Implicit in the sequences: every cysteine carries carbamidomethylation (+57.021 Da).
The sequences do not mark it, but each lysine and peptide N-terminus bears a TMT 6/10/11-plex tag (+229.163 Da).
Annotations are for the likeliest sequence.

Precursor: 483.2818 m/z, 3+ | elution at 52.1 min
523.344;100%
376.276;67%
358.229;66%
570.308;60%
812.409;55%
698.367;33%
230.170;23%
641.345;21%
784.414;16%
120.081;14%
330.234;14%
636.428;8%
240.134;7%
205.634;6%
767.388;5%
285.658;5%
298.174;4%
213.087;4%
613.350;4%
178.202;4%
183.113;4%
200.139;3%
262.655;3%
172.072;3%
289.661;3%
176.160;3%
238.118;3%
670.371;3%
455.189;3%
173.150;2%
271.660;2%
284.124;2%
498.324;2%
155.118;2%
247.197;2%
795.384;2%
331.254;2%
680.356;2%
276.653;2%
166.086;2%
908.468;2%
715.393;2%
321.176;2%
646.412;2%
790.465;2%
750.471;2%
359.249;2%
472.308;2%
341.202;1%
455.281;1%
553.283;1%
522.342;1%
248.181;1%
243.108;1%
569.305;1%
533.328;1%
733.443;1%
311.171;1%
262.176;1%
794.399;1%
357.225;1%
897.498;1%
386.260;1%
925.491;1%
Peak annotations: 376.276 (y1+), 523.344 (y2+), 262.176 (y2++), 636.428 (y3+), 750.471 (y4+), 358.229 (b1+), 455.281 (b2+), 570.308 (b3+), 641.345 (b4+), 698.367 (b5+), 812.409 (b6+), 925.491 (b7+), 359.249 (y1-NH3+), 733.443 (y4-NH3+), 790.465 (y5-NH3+), 553.283 (b3-NH3+), 680.356 (b5-H2O+), 794.399 (b6-H2O+), 795.384 (b6-NH3+), 908.468 (b7-NH3+), 330.234 (a1+), 613.350 (a4+), 670.371 (a5+), 784.414 (a6+), 897.498 (a7+), 172.072 (int GN), 213.087 (int PD), 243.108 (int AGN), 284.124 (int PDA), 455.189 (int PDAGN), 120.081 (imm(F)), 230.170 (intact tag)
Suggested sequence: QPDAGNIFK
Conf.: confident
Not ruled out: none close
PTMs: only the fixed ones
Monoisotopic mass: 1446.8237 Da
Precursor error: -0.1 ppm
Bond coverage: 8 of 8
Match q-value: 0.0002
Protein match: Regucalcin (Rgn, Q64374)
Location: 275-283
Order taken from the database: none

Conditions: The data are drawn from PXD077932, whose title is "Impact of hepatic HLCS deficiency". This one is from Mus musculus. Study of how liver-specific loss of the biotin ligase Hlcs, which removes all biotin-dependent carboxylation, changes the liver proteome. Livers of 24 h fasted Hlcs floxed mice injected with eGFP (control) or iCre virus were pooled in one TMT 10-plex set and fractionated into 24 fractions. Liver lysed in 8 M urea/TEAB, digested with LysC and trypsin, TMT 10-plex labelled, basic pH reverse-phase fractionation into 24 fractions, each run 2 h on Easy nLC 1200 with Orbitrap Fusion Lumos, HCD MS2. Recorded for this sample: run type: fraction series; material: liver; genotype: Hlcs floxed; time: 24 h fasted; tmt mix: eGFP-injected control and iCre-injected Hlcs liver knockout; fraction: 5. enzyme=trypsin. The instrument in this experiment was Orbitrap Fusion Lumos; ions were fragmented by HCD.